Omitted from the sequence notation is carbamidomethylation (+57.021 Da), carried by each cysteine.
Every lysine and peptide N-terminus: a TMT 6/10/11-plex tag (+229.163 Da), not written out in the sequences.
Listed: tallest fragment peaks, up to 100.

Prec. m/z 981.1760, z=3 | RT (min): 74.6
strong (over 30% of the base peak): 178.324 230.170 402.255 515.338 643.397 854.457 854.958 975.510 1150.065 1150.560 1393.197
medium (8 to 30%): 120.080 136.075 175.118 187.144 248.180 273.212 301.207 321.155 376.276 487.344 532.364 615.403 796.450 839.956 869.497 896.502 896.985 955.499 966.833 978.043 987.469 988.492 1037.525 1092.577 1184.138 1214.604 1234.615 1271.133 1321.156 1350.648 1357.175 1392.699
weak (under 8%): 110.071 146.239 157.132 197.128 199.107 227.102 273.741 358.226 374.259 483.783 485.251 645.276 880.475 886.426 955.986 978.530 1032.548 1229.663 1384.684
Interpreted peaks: 120.08 imm. F; 136.08 imm. Y; 175.12 y1; 199.11 internal PE-CO; 227.10 internal PE; 230.17 intact tag; 273.21 a1; 301.21 b1; 321.16 y2-NH3; 374.26 a2; 402.26 b2; 485.25 y3; 487.34 a3; 515.34 b3; 615.40 a4; 643.40 b4; 645.28 y4; 796.45 b10 2+; 839.96 b11 2+; 854.46 y11 2+; 854.96 y11 2+ 13C; 869.50 b6; 886.43 y6; 896.50 b12 2+; 955.50 y13 2+; 975.51 precursor-NH3 3+; 978.04 b13 2+; 987.47 y7; 1032.55 b7; 1092.58 b15 2+; 1150.07 y16 2+; 1234.62 b9; 1321.16 y19 2+; 1350.65 y10
Rank 1: ATLQPEYSDKSLYTQLCFYR, secure
Molecular formula: C128[13C]8H207N29[15N]2O39S | Theoretical neutral mass: 2940.5097 Da | Mass error: -1.2 ppm | Share of listed intensity explained: 63% | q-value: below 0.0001 | Organism: Homo sapiens | Residues the ladder does not order: P5-E6, S8-D9, F18-Y19

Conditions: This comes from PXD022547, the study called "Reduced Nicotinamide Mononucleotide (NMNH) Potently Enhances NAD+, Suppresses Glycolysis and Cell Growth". The biological source of the sample is Homo sapiens. Experimental condition: material: cultured cells. Proteolysis: trypsin. The instrument was Orbitrap Fusion Lumos, and the fragmentation method was HCD.